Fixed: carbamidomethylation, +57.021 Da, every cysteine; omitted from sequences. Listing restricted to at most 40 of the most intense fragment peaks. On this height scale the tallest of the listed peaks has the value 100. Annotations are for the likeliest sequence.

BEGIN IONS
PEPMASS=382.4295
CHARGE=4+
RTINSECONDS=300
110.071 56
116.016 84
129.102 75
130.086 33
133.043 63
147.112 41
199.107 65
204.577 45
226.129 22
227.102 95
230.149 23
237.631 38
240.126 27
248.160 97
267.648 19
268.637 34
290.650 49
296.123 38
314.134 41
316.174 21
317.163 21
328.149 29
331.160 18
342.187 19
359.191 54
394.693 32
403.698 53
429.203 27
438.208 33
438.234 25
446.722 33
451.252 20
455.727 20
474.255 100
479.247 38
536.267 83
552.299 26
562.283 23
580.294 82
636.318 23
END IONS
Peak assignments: y1 +K (147.112) | y2 +T (248.160) | y4 +PE (474.255) | y4++ (237.631) | b3 +RAN (342.187) | b4 +H (479.247) | b4++ (240.126) | b5 +T (580.294) | b5++ (290.650) | b7++ +PE (403.698) | y1-H2O (129.102) | y1-NH3 (130.086) | y2-H2O (230.149) | y3-H2O (359.191) | b5-H2O (562.283) | b7-H2O++ (394.693) | b8-H2O++ (438.208) | a4 (451.252) | a5 (552.299) | internal TP (199.107) | internal PE (227.102) | internal PES-H2O (296.123) | internal PES (314.134) | internal TPE (328.149) | imm(H) (110.071) | imm(C(cam)) (133.043)
What it could be:
1) RANHTPESCPETK	0.99
Molecular formula: C61H99N21O23S; Error: -3.6 ppm; Explained intensity: 72%; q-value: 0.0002; From protein: Titin (Ttn, A2ASS6); Protein positions: 18950-18962; Residues whose order the peaks leave open: R1-N3, P6-E7, S8-C9, P10-E11

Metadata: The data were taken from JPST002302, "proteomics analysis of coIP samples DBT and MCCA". Sample species: Mus musculus. Recorded for this sample: genotype: wild type; treatment: anti-MCCA antibody pull-down. The protease here was trypsin. Instrument = Q Exactive; fragmentation = HCD.